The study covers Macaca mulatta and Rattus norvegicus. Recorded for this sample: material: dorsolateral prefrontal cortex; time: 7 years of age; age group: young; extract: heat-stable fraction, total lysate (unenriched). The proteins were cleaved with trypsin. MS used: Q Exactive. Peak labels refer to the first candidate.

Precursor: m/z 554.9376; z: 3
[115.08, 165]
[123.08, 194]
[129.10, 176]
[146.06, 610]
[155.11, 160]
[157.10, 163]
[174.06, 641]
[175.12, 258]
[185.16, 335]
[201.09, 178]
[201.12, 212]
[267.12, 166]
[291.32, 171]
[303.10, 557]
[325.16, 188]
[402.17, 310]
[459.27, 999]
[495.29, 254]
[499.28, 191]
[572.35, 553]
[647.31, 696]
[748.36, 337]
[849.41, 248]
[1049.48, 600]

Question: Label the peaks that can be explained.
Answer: y1+ +R 175.12, y5+ 647.31, y6+ +T 748.36, y7+ +T 849.41, y9+ +AE 1049.48, b1+ +[Acetyl]-M 174.06, b2+ +E 303.10, b3+ +V 402.17, a1+ 146.06, internal-AE 201.09

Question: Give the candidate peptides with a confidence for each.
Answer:
* [Acetyl]-MEVLVAETTSQQER (prob. 99%)

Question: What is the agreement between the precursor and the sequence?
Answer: With a calculated m/z of 554.9383, the error comes to -1.2 ppm.